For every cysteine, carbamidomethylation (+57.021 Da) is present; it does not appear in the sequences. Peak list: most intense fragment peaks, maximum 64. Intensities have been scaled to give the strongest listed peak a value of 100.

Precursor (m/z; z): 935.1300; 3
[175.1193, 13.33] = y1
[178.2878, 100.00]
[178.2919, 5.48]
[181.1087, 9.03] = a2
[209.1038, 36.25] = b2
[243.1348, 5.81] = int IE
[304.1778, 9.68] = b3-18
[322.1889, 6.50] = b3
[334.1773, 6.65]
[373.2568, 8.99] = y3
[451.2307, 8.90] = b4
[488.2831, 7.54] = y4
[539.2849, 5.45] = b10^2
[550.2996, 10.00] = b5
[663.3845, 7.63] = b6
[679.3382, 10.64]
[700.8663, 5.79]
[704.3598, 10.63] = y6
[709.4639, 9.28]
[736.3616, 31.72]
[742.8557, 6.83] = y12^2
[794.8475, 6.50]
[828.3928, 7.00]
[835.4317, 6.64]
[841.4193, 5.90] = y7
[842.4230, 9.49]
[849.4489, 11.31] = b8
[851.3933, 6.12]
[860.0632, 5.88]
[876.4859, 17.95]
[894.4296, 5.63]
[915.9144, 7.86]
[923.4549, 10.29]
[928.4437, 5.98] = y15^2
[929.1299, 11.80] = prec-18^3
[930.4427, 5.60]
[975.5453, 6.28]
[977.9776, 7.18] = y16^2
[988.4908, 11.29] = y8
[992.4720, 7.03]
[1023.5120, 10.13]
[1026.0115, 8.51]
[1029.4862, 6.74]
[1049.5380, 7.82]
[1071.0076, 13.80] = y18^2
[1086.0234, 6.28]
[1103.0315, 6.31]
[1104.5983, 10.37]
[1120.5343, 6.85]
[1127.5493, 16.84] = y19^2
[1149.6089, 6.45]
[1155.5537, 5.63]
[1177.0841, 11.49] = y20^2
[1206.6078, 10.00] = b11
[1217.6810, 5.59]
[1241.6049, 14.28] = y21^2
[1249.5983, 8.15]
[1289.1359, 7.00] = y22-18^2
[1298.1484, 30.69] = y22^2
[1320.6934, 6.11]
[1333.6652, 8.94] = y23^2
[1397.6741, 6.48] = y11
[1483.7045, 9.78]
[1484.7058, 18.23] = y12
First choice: HAIEVLADVEEISFN[+0.9840]FFHSEDVVR (prob. 65%)

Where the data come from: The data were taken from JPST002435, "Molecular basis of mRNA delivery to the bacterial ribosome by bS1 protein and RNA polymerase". In terms of species, the sample is from Escherichia coli. Proteins were proteolysed with trypsin. Instrument used: Orbitrap Fusion Lumos. Fragmentation used: HCD.